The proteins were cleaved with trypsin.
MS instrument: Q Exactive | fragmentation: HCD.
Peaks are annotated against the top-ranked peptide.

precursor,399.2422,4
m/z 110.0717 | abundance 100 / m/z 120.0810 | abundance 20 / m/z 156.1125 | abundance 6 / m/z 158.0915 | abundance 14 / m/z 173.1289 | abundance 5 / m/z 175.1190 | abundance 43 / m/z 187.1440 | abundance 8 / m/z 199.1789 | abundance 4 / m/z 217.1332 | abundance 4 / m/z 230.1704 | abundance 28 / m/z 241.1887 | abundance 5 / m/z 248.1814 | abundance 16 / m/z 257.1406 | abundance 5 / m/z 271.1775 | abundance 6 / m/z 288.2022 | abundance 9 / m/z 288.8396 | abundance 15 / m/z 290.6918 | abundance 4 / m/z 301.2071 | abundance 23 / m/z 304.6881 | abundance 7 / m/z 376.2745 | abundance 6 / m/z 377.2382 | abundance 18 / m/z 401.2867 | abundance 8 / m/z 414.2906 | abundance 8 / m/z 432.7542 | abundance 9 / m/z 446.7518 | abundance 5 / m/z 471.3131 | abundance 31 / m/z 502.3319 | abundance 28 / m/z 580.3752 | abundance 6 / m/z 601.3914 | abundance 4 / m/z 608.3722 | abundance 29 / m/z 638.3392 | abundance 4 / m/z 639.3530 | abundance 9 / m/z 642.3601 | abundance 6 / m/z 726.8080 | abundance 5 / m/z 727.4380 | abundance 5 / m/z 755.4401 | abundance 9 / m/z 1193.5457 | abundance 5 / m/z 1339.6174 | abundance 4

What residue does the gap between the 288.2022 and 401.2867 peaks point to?
The gap comes to 113.0845. The residue that fits is leucine or isoleucine (L/I), residue mass 113.0841.

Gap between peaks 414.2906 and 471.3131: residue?
Gap: 57.0225 | Match: glycine (G) | Residue mass: 57.0215

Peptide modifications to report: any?
Affirmative: a TMT 6/10/11-plex tag on the N-terminus.

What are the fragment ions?
y1 +R = 175.12 | y2 +L = 288.20 | y3 +L = 401.29 | y4 +T = 502.33 | b1 +[TMT6plex]-A = 301.21 | b2 +L = 414.29 | b3 +G = 471.31 | b4 +H = 608.37 | b4++ = 304.69 | b5 +F = 755.44 | b6++ +H = 446.75 | y1-NH3 = 158.09 | y2-NH3 = 271.18 | a4 = 580.38 | immonium H = 110.07 | immonium F = 120.08 | whole tag = 230.17

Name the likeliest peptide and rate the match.
[TMT6plex]-ALGHFHTVTLLR, confident

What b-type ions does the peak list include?
b1, b2, b3, b4, b5 and b6.

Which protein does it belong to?
Basement membrane-specific heparan sulfate proteoglycan core protein (HSPG2, P98160), residues 3753 to 3764.